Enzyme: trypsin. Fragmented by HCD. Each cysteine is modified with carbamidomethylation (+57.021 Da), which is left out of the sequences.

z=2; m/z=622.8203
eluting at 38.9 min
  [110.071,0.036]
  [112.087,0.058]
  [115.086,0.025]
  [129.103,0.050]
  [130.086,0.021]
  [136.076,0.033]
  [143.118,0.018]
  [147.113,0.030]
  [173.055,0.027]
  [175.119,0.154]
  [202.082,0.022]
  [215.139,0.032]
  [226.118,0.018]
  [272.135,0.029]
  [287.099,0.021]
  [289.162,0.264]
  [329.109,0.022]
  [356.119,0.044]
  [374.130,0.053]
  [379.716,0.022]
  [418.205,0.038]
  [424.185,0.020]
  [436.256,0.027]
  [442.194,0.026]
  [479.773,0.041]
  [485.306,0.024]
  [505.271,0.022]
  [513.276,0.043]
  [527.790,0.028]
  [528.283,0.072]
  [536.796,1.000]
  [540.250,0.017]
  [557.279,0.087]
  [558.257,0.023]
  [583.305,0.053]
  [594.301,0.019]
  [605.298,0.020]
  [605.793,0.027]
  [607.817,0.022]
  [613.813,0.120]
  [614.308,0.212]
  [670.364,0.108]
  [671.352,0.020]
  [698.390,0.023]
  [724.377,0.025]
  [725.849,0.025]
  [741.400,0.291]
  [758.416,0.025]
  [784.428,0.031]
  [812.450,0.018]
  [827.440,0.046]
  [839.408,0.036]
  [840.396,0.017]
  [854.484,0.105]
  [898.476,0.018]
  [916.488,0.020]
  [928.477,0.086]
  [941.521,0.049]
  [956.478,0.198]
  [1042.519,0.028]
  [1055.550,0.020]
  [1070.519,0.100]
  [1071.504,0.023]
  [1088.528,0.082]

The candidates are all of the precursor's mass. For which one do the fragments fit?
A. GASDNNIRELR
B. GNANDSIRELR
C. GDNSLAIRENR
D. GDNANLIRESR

Candidate C, GDNSLAIRENR. Matched b and y ions: 3 for A, 3 for B, 14 for C and 7 for D.

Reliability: very high
Explained peaks:
m/z 112.087: imm. R-NH3
m/z 173.055: b2
m/z 175.119: y1
m/z 202.082: internal NS
m/z 272.135: y2-NH3
m/z 287.099: b3
m/z 289.162: y2
m/z 356.119: b4-H2O
m/z 374.130: b4
m/z 379.716: y6(2+)
m/z 418.205: y3
m/z 436.256: y7(2+)
m/z 479.773: y8(2+)
m/z 513.276: internal IREN
m/z 527.790: y9-H2O(2+)
m/z 528.283: y9-NH3(2+)
m/z 536.796: y9(2+)
m/z 557.279: y4-NH3
m/z 558.257: b6
m/z 613.813: precursor-H2O(2+)
m/z 614.308: precursor-NH3(2+)
m/z 670.364: y5-NH3
m/z 741.400: y6-NH3
m/z 827.440: b8
m/z 854.484: y7-NH3
m/z 928.477: a9
m/z 941.521: y8-NH3
m/z 956.478: b9
m/z 1042.519: a10
m/z 1055.550: y9-NH3
m/z 1070.519: b10